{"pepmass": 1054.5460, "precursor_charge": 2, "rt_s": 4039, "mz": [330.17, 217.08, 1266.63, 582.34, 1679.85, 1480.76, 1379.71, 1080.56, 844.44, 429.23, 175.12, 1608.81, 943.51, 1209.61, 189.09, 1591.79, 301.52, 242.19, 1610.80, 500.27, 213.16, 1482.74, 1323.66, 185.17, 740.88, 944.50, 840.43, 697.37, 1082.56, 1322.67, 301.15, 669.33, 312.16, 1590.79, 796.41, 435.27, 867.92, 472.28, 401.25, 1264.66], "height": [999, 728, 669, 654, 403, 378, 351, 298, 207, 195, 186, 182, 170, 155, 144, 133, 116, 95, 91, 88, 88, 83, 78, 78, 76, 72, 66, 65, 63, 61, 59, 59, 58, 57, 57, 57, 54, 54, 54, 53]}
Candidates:
1. SELVAQTLGEHVFDFFLR (99%)
Modifications: none | Formula: C98H146N24O28 | Theoretical neutral mass: 2107.0738 Da | Precursor mass error: +1.7 ppm | Intensity explained: 89% | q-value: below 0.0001 | From protein: Glutamine synthetase family protein (OGH68_09860, A0ABY6I7N5) | Taxon: Streptomyces peucetius | Observed mass: 2107.077 Da
Interpreted peaks:
- 175.12: y1
- 185.17: LV-CO internal
- 189.09: a2
- 213.16: LV internal
- 217.08: b2
- 301.15: AQT internal
- 312.16: b3-H2O
- 330.17: b3
- 429.23: b4
- 435.27: y3
- 472.28: a5
- 500.27: b5
- 582.34: y4
- 697.37: y5
- 740.88: y12²⁺
- 796.41: y13-NH3²⁺
- 840.43: y14²⁺
- 844.44: y6
- 943.51: y7
- 1080.56: y8
- 1209.61: y9
- 1264.66: b12
- 1266.63: y10
- 1379.71: y11
- 1480.76: y12
- 1590.79: y13-H2O
- 1591.79: y13-NH3
- 1608.81: y13
- 1679.85: y14

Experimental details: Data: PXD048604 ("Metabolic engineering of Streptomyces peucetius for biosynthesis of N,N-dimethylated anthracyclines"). The sample under study is from Streptomyces peucetius subsp. caesius. The proteins were cleaved with trypsin. Instrument = Q Exactive HF; fragmentation = HCD.